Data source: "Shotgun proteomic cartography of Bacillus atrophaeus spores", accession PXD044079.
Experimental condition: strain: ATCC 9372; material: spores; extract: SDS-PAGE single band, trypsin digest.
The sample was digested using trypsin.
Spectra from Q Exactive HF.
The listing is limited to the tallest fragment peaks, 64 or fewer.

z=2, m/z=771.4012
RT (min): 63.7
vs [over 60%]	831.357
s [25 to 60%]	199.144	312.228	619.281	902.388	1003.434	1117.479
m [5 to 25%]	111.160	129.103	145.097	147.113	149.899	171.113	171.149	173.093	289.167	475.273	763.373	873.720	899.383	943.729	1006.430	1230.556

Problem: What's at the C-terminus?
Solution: R = arginine.

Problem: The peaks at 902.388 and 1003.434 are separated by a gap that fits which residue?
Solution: They sit 101.046 apart, and that matches threonine (T) (residue mass 101.048).

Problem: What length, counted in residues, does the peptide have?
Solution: Length: 14 residues.

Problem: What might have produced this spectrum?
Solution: VVLLNTAPDNSENR (confident, 99%)

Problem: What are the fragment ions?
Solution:
int(TA-CO)	145.097
a2	171.149
int(TA)	173.093
b2	199.144
y2	289.167
b3	312.228
y5	619.281
y7	831.357
y8	902.388
y9	1003.434
y10	1117.479
y11	1230.556

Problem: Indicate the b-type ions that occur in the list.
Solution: b2 and b3.